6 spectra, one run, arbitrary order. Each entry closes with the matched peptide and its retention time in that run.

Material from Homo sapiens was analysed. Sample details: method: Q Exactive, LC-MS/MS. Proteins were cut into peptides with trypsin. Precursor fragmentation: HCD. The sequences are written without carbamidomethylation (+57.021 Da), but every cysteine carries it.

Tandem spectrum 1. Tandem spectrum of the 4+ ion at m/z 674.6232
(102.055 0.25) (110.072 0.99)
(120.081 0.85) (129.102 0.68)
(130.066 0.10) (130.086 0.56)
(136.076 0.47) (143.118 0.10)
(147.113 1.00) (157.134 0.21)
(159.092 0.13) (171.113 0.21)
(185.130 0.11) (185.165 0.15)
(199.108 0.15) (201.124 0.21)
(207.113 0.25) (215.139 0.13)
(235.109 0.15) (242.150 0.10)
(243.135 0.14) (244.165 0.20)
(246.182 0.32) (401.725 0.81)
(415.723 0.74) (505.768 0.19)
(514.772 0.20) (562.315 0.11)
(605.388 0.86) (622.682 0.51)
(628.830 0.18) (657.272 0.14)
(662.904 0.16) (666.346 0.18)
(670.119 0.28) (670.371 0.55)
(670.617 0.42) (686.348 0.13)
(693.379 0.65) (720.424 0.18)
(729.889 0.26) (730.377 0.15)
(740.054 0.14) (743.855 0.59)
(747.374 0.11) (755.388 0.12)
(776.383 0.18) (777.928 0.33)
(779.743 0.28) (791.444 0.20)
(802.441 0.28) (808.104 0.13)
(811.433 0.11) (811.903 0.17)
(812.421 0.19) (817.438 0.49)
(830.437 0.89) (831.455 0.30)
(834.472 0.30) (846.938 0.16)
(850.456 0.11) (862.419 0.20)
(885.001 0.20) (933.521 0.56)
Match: HRALSQHPTLN(deam)DDLPNRIISGLVK [0.98]
Matched peaks: 147.11 = y1, 110.07 = imm(H), 830.44 = b7, 605.39 = y11++, 415.72 = b7++, 129.10 = y1-H2O, 693.38 = b6, 743.86 = b13++, 130.09 = y1-NH3, 933.52 = y17++, 670.37 = precursor-NH3++++, 622.68 = y17+++, 817.44 = b22+++, 670.62 = precursor-NH3++++ 13C, 777.93 = y14++, 246.18 = y2, 834.47 = y15++, 779.74 = b21+++, 670.12 = precursor-H2O++++, 802.44 = a7, 157.13 = int. AL-CO, 201.12 = int. LS, 171.11 = int. GL, 885.00 = y16++, 514.77 = b9++, 505.77 = b9-H2O++, 812.42 = b7-H2O, 628.83 = b11++, 720.42 = y13++, 662.90 = y12++, 199.11 = int. PT, 657.27 = int. PTLN(deam)DD, 215.14 = int. TL, 686.35 = b12++, 562.32 = b10-H2O++, 185.13 = int. AL, 850.46 = b23+++, 143.12 = int. GL-CO
RT (min): 151.6

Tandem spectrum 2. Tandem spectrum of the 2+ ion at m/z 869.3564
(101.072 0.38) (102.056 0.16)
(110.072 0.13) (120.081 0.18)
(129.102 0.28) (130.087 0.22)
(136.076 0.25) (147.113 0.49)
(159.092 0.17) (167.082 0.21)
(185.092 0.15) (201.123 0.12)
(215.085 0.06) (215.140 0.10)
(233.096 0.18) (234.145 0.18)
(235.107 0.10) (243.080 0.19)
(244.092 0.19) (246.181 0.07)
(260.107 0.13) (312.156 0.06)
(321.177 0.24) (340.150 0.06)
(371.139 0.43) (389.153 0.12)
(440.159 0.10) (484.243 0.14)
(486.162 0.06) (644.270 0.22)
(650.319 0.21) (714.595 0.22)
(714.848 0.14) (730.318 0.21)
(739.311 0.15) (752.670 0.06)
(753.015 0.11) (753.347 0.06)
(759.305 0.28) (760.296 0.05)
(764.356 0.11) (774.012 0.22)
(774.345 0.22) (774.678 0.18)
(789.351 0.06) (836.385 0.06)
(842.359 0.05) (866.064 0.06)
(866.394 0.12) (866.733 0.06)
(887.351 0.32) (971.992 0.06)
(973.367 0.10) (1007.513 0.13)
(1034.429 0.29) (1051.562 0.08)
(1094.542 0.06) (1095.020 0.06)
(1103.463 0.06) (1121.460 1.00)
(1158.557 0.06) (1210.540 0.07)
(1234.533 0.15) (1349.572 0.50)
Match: EMQN(deam)LSFQDCYSSK [0.99]
Matched peaks: 1121.46 = y9, 1349.57 = y11, 147.11 = y1, 371.14 = b3-H2O, 101.07 = imm(Q), 887.35 = y7, 1034.43 = y8, 129.10 = y1-H2O, 759.31 = y6, 136.08 = imm(Y), 321.18 = y3, 130.09 = y1-NH3, 644.27 = y5, 730.32 = y12-H2O++, 244.09 = int. QN(deam), 243.08 = b2-H2O, 234.15 = y2, 233.10 = a2, 120.08 = imm(F), 102.06 = a1, 739.31 = y12++, 1234.53 = y10, 484.24 = y4, 260.11 = int. MQ, 389.15 = b3, 201.12 = int. LS, 235.11 = int. SF, 1103.46 = y9-H2O, 486.16 = b4-H2O
RT (min): 113.0

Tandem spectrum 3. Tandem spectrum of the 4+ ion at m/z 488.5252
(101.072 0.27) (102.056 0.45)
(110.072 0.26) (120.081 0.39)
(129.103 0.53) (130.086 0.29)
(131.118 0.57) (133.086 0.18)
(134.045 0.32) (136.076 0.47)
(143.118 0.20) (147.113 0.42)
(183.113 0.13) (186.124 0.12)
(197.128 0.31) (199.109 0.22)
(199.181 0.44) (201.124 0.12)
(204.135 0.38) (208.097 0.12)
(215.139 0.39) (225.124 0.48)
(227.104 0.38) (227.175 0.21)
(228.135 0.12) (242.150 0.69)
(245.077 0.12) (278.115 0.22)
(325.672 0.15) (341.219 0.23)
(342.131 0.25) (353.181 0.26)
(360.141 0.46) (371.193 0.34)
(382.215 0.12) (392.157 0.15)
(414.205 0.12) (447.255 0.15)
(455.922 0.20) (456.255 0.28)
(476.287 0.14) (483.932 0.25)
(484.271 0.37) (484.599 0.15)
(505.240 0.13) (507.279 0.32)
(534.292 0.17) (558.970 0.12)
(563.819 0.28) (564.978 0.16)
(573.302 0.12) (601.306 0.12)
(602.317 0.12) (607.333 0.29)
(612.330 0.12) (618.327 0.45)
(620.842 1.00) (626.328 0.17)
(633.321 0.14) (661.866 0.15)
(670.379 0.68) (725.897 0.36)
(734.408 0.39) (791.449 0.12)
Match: LQELQVNLVRSHSSGVGK [0.99]
Matched peaks: 620.84 = y12++, 242.15 = b2, 670.38 = y13++, 129.10 = y1-H2O, 225.12 = b2-NH3, 102.06 = imm(E), 147.11 = y1, 734.41 = y14++, 204.14 = y2, 484.27 = b4, 725.90 = y14-NH3++, 371.19 = b3, 507.28 = y10++, 130.09 = y1-NH3, 563.82 = y11++, 101.07 = imm(Q), 353.18 = b3-H2O, 110.07 = imm(H), 341.22 = int. LQV, 534.29 = y6, 661.87 = y13-NH3++, 447.26 = y5, 602.32 = b17+++, 612.33 = b5, 186.12 = y2-H2O, 228.14 = int. QV
RT (min): 97.7

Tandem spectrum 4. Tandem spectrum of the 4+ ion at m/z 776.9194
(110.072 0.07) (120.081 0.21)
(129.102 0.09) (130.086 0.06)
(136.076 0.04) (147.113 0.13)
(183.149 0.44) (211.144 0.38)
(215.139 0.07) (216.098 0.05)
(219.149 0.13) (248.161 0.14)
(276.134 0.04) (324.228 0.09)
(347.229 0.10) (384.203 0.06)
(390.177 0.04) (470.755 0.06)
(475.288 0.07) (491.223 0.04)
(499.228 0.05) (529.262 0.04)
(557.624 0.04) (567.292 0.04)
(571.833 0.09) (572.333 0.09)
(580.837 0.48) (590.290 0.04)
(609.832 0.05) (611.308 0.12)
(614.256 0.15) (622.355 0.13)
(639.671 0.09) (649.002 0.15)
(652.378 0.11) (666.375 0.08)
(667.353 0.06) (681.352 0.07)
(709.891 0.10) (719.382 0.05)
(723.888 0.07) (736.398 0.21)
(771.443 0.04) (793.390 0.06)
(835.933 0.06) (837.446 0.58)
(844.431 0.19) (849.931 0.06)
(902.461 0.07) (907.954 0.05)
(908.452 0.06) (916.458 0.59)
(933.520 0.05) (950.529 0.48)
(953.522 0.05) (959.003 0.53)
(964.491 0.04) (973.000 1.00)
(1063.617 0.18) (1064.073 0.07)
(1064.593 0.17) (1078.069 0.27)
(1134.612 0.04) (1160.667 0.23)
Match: FVHDN(deam)YVIRRTAVDSGIPLLTNFQVTK [0.99]
Matched peaks: 973.00 = b17++, 916.46 = b16++, 837.45 = y7, 950.53 = y8, 580.84 = y10++, 183.15 = int. IP-CO, 211.14 = int. IP, 1078.07 = b19++, 1160.67 = y10, 736.40 = y6, 120.08 = imm(F), 844.43 = b14++, 1063.62 = y9, 649.00 = b17+++, 614.26 = b5, 248.16 = y2, 622.36 = y5, 219.15 = a2, 147.11 = y1, 611.31 = b16+++, 347.23 = y3, 572.33 = y10-H2O++ 13C, 129.10 = y1-H2O, 571.83 = y10-H2O++, 324.23 = int. IPL, 681.35 = b18+++, 475.29 = y4, 215.14 = int. LT, 110.07 = imm(H), 130.09 = y1-NH3, 384.20 = b3, 499.23 = b4, 216.10 = int. TN, 136.08 = imm(Y), 390.18 = int. NFQ, 964.49 = b17-NH3++, 276.13 = int. FQ, 491.22 = int. TNFQ, 1134.61 = b20++
RT (min): 177.0

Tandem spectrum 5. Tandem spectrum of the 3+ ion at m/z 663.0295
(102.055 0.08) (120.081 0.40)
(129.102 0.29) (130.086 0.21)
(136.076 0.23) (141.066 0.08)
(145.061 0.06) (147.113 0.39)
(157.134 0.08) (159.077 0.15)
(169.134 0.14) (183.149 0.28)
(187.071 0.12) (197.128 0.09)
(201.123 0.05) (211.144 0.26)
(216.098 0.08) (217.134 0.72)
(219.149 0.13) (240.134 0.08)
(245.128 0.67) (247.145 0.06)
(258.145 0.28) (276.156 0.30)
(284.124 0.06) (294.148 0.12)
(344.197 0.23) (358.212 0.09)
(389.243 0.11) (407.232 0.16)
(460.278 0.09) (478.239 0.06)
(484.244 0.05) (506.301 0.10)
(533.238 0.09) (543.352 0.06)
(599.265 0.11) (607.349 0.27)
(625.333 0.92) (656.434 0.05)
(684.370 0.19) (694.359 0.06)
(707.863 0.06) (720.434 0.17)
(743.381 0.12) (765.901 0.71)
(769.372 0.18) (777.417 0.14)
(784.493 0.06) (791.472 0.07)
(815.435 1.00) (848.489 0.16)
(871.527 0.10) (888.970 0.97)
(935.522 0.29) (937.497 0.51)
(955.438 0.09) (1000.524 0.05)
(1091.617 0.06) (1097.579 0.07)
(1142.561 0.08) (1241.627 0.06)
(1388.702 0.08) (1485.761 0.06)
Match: IPFVYSLRFSPGYAIEK [0.99]
Matched peaks: 815.44 = y14++, 888.97 = y15++, 625.33 = y16+++, 217.13 = int. PF-CO, 765.90 = y13++, 245.13 = int. PF, 937.50 = y16++, 120.08 = imm(F), 147.11 = y1, 276.16 = y2, 129.10 = y1-H2O, 183.15 = a2, 258.15 = y2-H2O, 211.14 = b2, 136.08 = imm(Y), 344.20 = int. PFV, 130.09 = y1-NH3, 684.37 = y12++, 777.42 = y7, 219.15 = int. FV-CO, 389.24 = y3, 460.28 = y4, 358.21 = b3, 102.06 = imm(E), 247.15 = int. FV, 201.12 = int. SL
RT (min): 181.7

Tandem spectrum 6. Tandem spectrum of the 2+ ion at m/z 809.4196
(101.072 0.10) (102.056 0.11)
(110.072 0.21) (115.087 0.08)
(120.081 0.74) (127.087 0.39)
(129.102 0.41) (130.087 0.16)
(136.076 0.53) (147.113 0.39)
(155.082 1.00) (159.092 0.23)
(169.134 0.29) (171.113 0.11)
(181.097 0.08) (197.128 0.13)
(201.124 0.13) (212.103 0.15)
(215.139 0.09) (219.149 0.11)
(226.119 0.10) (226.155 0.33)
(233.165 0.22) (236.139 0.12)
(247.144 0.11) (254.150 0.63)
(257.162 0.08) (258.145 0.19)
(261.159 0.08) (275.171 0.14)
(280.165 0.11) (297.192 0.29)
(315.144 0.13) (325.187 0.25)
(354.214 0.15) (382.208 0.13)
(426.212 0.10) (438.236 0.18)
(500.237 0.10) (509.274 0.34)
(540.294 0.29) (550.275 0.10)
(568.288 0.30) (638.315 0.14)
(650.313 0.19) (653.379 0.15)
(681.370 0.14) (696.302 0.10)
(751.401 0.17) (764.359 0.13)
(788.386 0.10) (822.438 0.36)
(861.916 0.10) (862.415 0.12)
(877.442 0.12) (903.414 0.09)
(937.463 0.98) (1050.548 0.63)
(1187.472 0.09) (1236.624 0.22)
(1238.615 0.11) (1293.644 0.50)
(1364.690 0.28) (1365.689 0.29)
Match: GPVAGWIN(deam)ALEAYQK [0.99]
Matched peaks: 155.08 = b2, 937.46 = y8, 254.15 = b3, 1050.55 = y9, 136.08 = imm(Y), 1293.64 = y11, 129.10 = y1-H2O, 127.09 = a2, 147.11 = y1, 822.44 = y7, 509.27 = y4, 226.16 = a3, 568.29 = b6, 169.13 = int. PV-CO, 297.19 = a4, 540.29 = a6, 1365.69 = y12 13C, 1364.69 = y12, 325.19 = b4, 159.09 = imm(W), 1236.62 = y10, 258.15 = y2-NH3, 438.24 = y3, 751.40 = y6, 130.09 = y1-NH3, 653.38 = a7, 354.21 = a5, 638.32 = y5, 681.37 = b7, 275.17 = y2, 315.14 = int. AGW, 382.21 = b5, 197.13 = int. PV, 236.14 = b3-H2O, 171.11 = int. VA, 102.06 = imm(E), 101.07 = imm(Q), 550.28 = b6-H2O, 257.16 = y2-H2O
RT (min): 157.0